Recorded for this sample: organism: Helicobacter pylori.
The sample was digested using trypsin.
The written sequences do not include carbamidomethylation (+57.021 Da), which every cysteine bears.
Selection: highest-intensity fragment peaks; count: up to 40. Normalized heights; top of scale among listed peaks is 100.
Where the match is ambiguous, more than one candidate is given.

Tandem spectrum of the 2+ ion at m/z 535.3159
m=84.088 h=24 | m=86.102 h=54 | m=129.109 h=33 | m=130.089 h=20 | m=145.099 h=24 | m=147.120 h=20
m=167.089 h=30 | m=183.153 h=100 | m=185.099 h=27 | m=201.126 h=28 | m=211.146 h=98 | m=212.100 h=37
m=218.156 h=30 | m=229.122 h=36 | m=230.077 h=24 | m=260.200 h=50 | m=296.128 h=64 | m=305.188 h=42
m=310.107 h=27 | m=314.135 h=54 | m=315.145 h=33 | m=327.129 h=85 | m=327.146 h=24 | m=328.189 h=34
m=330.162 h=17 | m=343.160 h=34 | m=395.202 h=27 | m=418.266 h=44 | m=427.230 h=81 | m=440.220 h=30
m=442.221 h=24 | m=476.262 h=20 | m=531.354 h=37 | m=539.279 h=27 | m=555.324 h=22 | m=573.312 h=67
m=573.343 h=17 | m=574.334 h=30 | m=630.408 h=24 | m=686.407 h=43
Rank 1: PNDLVIISAK
Reliability: 99%
Mods: none
Formula: C48H84N12O15
Precursor error: -0.6 ppm
Protein match: Ribonuclease J (rnj, P56185)
Position in protein: 457-466
Order not shown by the fragments: P1-N2, A9-K10
Peak annotations:
b3 327.13
y4 418.27
y3 305.19
b2 212.10
y5 531.35
int DLV 328.19
int NDL 343.16
y2 218.16
b4 440.22
y2-NH3 201.13
b3-NH3 310.11
b5 539.28
y6 630.41
y1-NH3 130.09